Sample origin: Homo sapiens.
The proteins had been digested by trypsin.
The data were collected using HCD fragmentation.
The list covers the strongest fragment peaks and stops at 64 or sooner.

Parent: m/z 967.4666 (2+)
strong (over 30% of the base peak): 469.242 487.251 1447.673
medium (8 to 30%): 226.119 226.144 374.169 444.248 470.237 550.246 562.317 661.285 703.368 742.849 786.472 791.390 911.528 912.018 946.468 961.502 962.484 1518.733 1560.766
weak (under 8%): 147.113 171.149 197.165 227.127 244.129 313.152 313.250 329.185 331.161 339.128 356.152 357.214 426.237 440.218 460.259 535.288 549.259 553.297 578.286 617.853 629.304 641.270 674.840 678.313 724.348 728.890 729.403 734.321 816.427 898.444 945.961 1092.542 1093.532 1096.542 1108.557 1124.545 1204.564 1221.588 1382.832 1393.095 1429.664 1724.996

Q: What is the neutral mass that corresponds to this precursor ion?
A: That works out to 1932.919 Da: (m/z − 1.00728) × 2.

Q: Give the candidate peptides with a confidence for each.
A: [Carbamyl]-SDKLPEEMGLLQGSSGDK, 0.99

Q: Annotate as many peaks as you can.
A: 147.113 [y1], 244.129 [y2-H2O], 356.152 [b3-H2O], 357.214 [internal DKL], 374.169 [b3], 469.242 [b4-H2O], 487.251 [b4], 550.246 [y6], 661.285 [y7-NH3], 678.313 [y7], 724.348 [y14 2+], 791.390 [y8], 961.502 [y10], 1092.542 [y11], 1204.564 [y12-NH3], 1221.588 [y12], 1429.664 [y14-H2O], 1447.673 [y14], 1560.766 [y15]

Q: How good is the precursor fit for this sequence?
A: Computed m/z 967.4622, giving +4.5 ppm error.

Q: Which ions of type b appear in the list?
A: b3 and b4.